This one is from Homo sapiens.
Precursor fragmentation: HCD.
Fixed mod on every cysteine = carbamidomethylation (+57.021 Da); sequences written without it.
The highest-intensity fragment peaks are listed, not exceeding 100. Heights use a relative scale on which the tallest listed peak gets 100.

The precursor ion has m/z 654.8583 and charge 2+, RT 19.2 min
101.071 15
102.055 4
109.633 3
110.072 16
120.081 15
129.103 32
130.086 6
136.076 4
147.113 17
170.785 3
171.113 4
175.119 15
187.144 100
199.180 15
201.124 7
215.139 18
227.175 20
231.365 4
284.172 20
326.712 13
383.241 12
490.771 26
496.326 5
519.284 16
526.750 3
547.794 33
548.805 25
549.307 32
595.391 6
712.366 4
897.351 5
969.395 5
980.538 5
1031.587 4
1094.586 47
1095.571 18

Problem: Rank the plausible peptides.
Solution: TIGGPCQVIVHK
Certainty: 0.99
Other possibilities: none in contention

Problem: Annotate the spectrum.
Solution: 187.144 a2; 1094.586 y10; 547.794 y10^2+; 129.103 y1-18; 490.771 y8^2+; 284.172 y2; 215.139 b2; 147.113 y1; 519.284 y9^2+; 110.072 imm. H; 101.071 imm. Q; 383.241 y3; 595.391 y5; 130.086 y1-17; 496.326 y4; 980.538 y8; 171.113 int IG